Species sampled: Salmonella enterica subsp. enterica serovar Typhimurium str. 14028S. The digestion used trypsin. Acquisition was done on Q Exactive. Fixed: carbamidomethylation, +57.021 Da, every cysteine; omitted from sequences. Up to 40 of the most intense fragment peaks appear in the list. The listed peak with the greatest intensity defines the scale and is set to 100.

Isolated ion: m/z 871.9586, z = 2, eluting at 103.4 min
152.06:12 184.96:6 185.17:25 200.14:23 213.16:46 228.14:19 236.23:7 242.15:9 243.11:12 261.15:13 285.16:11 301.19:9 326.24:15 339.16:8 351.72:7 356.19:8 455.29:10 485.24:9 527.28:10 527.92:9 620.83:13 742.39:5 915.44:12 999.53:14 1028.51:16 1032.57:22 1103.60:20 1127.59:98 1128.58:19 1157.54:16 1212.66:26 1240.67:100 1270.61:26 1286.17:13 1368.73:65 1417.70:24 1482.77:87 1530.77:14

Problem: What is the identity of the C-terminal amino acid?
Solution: Glutamate, written E.

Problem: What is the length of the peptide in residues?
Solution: Residue count: 14.

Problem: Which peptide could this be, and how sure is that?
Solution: VLIEQMREQIQNIE
Reliability: 99%

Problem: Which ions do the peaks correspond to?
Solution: 185.17 a2 | 200.14 int. NI-CO | 213.16 b2 | 228.14 int. NI | 242.15 int. QI | 243.11 int. QN | 261.15 y2 | 326.24 b3 | 356.19 int. IQN | 455.29 b4 | 485.24 y4-H2O | 620.83 b10²⁺ | 999.53 b8 | 1127.59 b9 | 1240.67 b10 | 1270.61 y10-H2O | 1368.73 b11 | 1417.70 y11 | 1482.77 b12 | 1530.77 y12

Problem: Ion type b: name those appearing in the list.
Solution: b2, b3, b4, b8, b9, b10, b11 and b12.

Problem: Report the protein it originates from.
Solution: Probable endoribonuclease YicC (yicC, Q7CPH3, Salmonella typhimurium), residues 274 to 287; it is shared, with other genes numbering 15.

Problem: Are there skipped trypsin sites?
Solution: 1 found, after R7.